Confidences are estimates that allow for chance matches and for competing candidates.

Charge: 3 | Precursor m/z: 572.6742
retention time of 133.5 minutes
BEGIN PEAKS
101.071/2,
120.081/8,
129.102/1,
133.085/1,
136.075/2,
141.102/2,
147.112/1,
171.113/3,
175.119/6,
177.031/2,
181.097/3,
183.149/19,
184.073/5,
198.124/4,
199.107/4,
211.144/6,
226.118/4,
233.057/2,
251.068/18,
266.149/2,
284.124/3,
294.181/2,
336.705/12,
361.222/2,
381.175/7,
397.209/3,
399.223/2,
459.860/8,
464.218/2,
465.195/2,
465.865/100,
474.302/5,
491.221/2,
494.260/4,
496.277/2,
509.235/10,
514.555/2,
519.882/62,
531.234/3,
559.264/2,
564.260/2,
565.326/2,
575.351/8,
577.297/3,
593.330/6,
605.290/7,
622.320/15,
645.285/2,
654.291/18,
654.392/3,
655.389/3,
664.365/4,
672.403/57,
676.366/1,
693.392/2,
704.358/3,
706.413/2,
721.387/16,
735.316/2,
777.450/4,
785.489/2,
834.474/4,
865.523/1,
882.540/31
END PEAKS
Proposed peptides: {"(cam)-APPADLVIPIPTISVR": "70%"}
Observed mass: 1715.001 Da
Labelled peaks:
a_1: 101.071
y_1: 175.119
a_2: 198.124
b_2: 226.118
int. PPA: 266.149
int. PAD: 284.124
y_6^2: 336.705
y_3: 361.222
int. PPAD: 381.175
int. PADL: 397.209
int. ADLV: 399.223
y_4: 474.302
b_5-H2O: 491.221
int. PPADL: 494.260
int. PADLV: 496.277
b_5: 509.235
y_5: 575.351
int. PPADLV: 593.330
b_6: 622.320
y_6-H2O: 654.392
y_6: 672.403
a_7: 693.392
b_7: 721.387
y_7: 785.489
b_8: 834.474
y_8: 882.540

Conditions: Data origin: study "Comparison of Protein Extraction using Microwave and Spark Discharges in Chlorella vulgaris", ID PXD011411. Sampled organism(s): Chlorella vulgaris. The study compares protein extraction from the green alga Chlorella vulgaris by classical microwave treatment and by a self-developed spark discharge (plasma), and looks at protein modifications to judge which method is gentler. Proteins were recovered from the supernatant and the pellet, processed either directly after treatment or after 2 h incubation on ice. Recorded for this sample: material: whole cells; treatment: spark discharge; extract: pellet; time: directly processed. The sample was digested using trypsin. How were the spectra acquired? On Q Exactive, using HCD.